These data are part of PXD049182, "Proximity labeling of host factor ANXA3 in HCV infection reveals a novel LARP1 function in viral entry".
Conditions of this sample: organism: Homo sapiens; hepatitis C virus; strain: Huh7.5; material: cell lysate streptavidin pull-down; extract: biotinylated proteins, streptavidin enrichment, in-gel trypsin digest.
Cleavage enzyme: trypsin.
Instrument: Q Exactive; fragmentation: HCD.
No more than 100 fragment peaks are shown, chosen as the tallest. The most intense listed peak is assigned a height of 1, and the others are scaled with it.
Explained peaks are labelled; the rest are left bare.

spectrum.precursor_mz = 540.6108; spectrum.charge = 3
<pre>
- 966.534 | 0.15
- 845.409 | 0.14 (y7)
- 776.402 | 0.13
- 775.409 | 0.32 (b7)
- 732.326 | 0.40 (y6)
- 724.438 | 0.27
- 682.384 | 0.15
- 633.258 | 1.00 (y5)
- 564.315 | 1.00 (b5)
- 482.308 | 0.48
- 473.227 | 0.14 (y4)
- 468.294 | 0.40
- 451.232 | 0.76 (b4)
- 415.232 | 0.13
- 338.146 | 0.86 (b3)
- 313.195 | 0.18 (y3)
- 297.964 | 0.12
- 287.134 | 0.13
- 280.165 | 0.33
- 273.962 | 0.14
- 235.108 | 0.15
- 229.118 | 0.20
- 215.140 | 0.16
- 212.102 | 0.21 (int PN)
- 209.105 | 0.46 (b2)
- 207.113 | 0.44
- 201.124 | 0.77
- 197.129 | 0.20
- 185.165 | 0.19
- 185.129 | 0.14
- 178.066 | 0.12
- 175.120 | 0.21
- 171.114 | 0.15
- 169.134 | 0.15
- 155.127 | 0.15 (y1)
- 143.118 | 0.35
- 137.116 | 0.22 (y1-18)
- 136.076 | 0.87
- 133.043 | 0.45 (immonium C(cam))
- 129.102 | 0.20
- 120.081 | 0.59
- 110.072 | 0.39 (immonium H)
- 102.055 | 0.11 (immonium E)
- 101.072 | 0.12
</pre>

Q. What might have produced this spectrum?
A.
1) AHEILPNLVC(cam)C(cam)SAK(+8) | near certain